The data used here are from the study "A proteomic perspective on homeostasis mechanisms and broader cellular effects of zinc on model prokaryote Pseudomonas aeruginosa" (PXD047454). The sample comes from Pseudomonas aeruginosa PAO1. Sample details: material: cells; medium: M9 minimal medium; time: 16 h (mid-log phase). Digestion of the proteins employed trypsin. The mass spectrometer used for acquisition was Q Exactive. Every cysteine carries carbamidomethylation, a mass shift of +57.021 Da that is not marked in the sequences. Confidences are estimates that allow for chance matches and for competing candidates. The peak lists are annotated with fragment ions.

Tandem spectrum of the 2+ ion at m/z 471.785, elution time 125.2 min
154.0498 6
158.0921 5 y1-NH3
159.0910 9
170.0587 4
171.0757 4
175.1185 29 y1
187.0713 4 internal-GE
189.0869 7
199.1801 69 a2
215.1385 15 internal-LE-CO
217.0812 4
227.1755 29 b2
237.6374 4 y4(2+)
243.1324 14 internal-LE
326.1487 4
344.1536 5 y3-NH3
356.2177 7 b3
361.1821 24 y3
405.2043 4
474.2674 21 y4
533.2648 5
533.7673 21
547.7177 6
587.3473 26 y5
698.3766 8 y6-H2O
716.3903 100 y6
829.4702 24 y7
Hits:
#1 LLELLGER: near certain, 98%
Theoretical neutral mass: 941.5546 Da
Bond coverage: 6 of 7
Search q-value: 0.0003
Protein match: Chromosomal replication initiator protein DnaA (dnaA, Q9I7C5)
Residues: 59-66
Taxon: Pseudomonas aeruginosa